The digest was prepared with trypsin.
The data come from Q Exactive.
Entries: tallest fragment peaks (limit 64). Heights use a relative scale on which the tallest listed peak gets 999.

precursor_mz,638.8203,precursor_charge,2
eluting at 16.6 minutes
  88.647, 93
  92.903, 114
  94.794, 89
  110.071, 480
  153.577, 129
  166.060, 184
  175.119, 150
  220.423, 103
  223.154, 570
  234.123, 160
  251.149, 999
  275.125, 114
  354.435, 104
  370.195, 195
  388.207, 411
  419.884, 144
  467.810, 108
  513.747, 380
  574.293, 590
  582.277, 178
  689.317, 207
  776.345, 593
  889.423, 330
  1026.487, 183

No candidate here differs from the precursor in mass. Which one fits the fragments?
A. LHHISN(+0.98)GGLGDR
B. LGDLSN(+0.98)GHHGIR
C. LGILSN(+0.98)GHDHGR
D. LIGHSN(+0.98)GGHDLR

A, namely LHHISN(+0.98)GGLGDR.

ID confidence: almost certain
Matched peaks: 175.12 y1 +R | 574.29 y6 | 689.32 y7 +N(+0.98) | 776.35 y8 +S | 889.42 y9 +I | 1026.49 y10 +H | 513.75 y10++ | 582.28 y11++ +H | 251.15 b2 +LH | 388.21 b3 +H | 370.20 b3-H2O | 223.15 a2 | 275.13 int. HH | 110.07 imm H